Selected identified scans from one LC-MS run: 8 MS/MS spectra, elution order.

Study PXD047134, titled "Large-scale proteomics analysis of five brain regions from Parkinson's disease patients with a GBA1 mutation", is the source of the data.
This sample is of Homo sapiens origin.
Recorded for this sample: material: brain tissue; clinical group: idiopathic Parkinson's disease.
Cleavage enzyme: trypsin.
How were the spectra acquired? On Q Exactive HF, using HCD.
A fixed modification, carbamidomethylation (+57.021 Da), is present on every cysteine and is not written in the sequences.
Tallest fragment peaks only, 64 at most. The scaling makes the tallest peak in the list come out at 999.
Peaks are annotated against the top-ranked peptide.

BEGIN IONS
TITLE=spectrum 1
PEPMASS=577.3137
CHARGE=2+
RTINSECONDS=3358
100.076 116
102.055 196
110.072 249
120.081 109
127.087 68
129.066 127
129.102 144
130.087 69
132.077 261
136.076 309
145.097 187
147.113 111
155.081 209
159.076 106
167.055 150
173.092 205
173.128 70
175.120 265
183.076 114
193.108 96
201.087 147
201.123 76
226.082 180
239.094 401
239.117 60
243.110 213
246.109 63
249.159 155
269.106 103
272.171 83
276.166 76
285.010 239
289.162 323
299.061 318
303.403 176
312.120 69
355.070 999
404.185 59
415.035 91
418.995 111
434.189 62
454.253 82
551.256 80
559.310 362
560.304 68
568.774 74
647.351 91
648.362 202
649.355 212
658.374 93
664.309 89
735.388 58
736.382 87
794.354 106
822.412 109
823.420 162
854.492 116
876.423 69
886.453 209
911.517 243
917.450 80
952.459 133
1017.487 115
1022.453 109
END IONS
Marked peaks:
102.06 → imm. E
129.10 → y1-H2O
130.09 → y1-NH3
147.11 → y1
226.08 → b2-NH3
243.11 → b2
559.31 → y5
658.37 → y6
854.49 → y8
911.52 → y9
Best hit: NQGPVVPESVK, 90%
Modified residues: none
Formula: C50H84N14O17
Precursor mass error: -0.9 ppm
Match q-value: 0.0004
Taxon: Homo sapiens
Observed mass: 1152.613 Da

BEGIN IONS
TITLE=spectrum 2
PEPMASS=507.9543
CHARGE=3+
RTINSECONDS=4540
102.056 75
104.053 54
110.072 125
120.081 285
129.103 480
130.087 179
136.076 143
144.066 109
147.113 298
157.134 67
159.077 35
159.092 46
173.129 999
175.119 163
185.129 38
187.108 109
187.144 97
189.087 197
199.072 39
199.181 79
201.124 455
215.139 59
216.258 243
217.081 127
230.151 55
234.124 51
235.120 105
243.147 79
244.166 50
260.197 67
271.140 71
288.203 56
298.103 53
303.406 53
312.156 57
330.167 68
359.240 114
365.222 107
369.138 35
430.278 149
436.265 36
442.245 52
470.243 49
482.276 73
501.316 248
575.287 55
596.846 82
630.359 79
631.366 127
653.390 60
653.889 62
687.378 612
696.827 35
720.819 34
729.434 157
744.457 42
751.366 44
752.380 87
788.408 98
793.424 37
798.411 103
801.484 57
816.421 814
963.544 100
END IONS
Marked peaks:
110.07 → imm. H
129.10 → y1-H2O
130.09 → y1-NH3
147.11 → y1
187.14 → y3^2+
189.09 → a2
199.07 → b2-H2O
217.08 → b2
260.20 → y2
312.16 → b3-H2O
330.17 → b3
365.22 → y6^2+
470.24 → internal PCVL
482.28 → y8^2+
575.29 → b10^2+
596.85 → y10^2+
653.39 → y11^2+
653.89 → y11^2+ 13C
729.43 → y6
793.42 → b7
963.54 → y8
Best hit: DTLTKPHPCVLLK, 99%
Modified residues: only the fixed ones
Formula: C68H116N18O19S
Precursor mass error: +1.7 ppm
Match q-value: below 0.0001
Taxon: Homo sapiens
Observed mass: 1520.841 Da
Likely interfering peptide: SLEGEAAALR (2+, m/z 508.77): y1 175.12, b2 201.12, y2 288.20, y3 359.24, y4 430.28, y5 501.32, y6 630.36, y7 687.38, y8 816.42

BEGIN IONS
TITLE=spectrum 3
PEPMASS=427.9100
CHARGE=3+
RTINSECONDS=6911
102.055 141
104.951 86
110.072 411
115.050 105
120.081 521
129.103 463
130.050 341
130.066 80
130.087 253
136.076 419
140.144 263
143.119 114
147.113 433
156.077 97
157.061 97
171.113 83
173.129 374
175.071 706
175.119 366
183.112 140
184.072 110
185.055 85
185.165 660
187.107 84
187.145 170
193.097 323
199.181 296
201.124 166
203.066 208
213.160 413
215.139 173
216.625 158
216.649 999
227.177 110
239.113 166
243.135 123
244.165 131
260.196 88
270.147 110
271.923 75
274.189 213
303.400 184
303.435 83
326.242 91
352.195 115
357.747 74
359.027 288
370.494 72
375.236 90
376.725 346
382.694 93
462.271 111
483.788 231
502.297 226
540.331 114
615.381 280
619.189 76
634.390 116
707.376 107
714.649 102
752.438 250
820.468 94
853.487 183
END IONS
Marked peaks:
110.07 → imm. H
129.10 → y1-H2O
130.09 → y1-NH3
147.11 → y1
175.07 → a2
185.06 → b2-H2O
203.07 → b2
260.20 → y2
352.20 → internal LTH
376.73 → y6^2+
483.79 → y8^2+
502.30 → y4
540.33 → y9^2+
615.38 → y5
752.44 → y6
853.49 → y7
Best hit: DSLLTHIQNLK, 99%
Modified residues: none
Formula: C56H96N16O18
Precursor mass error: -0.5 ppm
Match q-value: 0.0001
Taxon: Homo sapiens
Observed mass: 1280.708 Da

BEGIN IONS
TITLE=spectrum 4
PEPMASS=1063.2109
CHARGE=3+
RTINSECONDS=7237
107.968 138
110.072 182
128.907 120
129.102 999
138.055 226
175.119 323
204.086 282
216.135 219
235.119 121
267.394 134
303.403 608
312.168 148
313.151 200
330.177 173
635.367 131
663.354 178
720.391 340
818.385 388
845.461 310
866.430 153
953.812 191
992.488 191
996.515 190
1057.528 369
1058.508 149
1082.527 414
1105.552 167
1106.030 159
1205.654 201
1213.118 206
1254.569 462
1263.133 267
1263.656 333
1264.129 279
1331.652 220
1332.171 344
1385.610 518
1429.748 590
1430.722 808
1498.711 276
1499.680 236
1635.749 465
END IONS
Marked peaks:
110.07 → imm. H
175.12 → y1
216.14 → internal SK
235.12 → internal PH
312.17 → b3-H2O
313.15 → b3-NH3
330.18 → b3
663.35 → b6
720.39 → b13^2+
818.39 → y14^2+
845.46 → b15^2+
866.43 → y15-NH3^2+
1057.53 → precursor-NH3^3+
1082.53 → y9
1105.55 → y19^2+
1205.65 → b11
1254.57 → y11
1263.13 → y22^2+
1331.65 → y23^2+
1385.61 → y12
1429.75 → y25^2+
1498.71 → y13
1635.75 → y14
Best hit: NSKPVHTTILNPHIHLMGDESACIAYIR, 90%
Modified residues: only the fixed ones
Formula: C139H223N41O41S2
Precursor mass error: +1.3 ppm
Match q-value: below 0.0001
Taxon: Homo sapiens
Observed mass: 3186.611 Da

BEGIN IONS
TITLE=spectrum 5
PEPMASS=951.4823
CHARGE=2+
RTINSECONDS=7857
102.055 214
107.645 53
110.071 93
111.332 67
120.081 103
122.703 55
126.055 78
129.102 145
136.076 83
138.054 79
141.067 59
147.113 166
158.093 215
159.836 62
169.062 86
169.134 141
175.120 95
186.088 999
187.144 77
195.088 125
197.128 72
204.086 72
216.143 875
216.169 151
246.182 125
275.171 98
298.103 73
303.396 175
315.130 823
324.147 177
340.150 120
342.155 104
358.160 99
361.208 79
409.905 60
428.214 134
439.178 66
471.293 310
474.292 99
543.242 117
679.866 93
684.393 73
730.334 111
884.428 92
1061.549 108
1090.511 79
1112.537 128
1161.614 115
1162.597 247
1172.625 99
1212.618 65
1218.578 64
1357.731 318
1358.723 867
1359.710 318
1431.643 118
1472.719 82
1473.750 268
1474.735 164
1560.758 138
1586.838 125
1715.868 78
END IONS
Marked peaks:
110.07 → imm. H
120.08 → imm. F
129.10 → y1-H2O
136.08 → imm. Y
147.11 → y1
195.09 → b2
275.17 → y2
324.15 → b3-H2O
342.16 → b3
471.29 → y4
730.33 → b6
1172.63 → y11
1431.64 → b13
Best hit: HGFPYQPSALAFDPVQK, 90%
Modified residues: none
Formula: C90H128N22O24
Precursor mass error: +1.5 ppm
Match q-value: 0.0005
Taxon: Homo sapiens
Observed mass: 1900.950 Da

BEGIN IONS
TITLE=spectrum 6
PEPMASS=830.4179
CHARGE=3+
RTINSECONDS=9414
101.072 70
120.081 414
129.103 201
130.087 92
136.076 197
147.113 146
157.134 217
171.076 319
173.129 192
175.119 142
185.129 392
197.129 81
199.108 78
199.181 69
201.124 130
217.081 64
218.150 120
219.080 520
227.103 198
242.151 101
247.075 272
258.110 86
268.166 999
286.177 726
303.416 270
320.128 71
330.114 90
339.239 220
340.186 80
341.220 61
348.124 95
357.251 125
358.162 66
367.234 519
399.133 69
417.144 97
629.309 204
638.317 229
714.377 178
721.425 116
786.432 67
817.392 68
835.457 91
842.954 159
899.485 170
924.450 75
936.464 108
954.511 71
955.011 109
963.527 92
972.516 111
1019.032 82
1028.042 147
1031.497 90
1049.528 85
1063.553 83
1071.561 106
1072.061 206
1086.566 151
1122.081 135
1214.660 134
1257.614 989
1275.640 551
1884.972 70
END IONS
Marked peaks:
101.07 → imm. Q
120.08 → imm. F
175.12 → y1
219.08 → a2
247.08 → b2
320.13 → a3
330.11 → b3-H2O
348.12 → b3
358.16 → internal LDE
417.14 → b4-H2O
835.46 → y7
842.95 → y14^2+
899.49 → y15^2+
954.51 → y8-H2O
955.01 → y16-NH3^2+
963.53 → y16^2+
972.52 → y8
1019.03 → y17-H2O^2+
1028.04 → y17^2+
1071.56 → y18^2+
1072.06 → y18^2+ 13C
1086.57 → y9
1122.08 → y19^2+
1214.66 → y10
Best hit: DMTSEQLDEILKNHTEIVFAR, 99%
Modified residues: none
Formula: C107H173N29O37S
Precursor mass error: +2.0 ppm
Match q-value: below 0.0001
Taxon: Homo sapiens
Observed mass: 2488.232 Da

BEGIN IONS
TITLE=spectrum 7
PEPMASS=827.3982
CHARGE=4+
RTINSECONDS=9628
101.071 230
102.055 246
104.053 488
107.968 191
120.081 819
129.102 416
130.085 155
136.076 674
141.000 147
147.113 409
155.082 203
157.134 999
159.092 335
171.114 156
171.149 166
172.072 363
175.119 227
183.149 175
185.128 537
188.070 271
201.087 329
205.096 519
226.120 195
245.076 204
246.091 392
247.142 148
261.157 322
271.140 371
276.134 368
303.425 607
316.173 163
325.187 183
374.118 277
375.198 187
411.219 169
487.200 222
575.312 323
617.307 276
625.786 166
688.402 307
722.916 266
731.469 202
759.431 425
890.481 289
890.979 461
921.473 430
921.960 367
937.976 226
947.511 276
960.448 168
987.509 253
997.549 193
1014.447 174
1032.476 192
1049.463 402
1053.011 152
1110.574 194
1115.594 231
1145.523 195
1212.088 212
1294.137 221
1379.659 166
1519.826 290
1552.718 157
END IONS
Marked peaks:
101.07 → imm. Q
102.06 → imm. E
104.05 → imm. M
120.08 → imm. F
129.10 → y1-H2O
130.09 → y1-NH3
136.08 → imm. Y
147.11 → y1
157.13 → a2
185.13 → b2
261.16 → y2
316.17 → b3
375.20 → y3
575.31 → y5
688.40 → y6
759.43 → y7
937.98 → y17^2+
987.51 → y18^2+
1115.59 → y10
1212.09 → y22^2+
1519.83 → y14
1552.72 → y27-H2O^2+
Best hit: AIMNYQYGFNMVMSHPHAVNEIALSLNNK, 90%
Modified residues: none
Formula: C146H224N40O42S3
Precursor mass error: -4.4 ppm
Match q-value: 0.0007
Taxon: Homo sapiens
Observed mass: 3305.564 Da

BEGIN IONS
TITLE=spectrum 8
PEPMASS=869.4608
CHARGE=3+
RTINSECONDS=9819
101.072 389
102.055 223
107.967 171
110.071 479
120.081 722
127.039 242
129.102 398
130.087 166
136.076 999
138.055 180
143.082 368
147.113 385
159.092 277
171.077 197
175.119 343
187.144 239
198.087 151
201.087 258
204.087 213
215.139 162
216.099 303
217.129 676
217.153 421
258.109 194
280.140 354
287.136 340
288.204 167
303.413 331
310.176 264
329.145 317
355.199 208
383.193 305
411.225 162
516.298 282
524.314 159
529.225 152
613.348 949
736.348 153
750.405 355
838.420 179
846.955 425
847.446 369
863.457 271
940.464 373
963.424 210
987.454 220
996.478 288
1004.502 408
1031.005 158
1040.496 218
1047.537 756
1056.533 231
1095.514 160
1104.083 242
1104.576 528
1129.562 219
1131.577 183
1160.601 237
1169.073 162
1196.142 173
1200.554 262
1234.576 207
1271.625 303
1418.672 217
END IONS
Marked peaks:
101.07 → a1
102.06 → imm. E
129.10 → y1-H2O
130.09 → y1-NH3
136.08 → imm. Y
147.11 → y1
159.09 → imm. W
198.09 → b2-H2O
216.10 → b2
287.14 → b3
310.18 → y2
383.19 → b4-NH3
411.23 → y3
524.31 → y4
846.96 → y14^2+
863.46 → precursor-H2O^3+
1047.54 → y17^2+
1104.08 → y18^2+
1104.58 → y18^2+ 13C
1196.14 → y20^2+
Best hit: QSALISWQPPRAEIENYVLTYK, 90%
Modified residues: none
Formula: C120H184N30O35
Precursor mass error: +2.5 ppm
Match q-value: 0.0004
Taxon: Homo sapiens
Observed mass: 2605.361 Da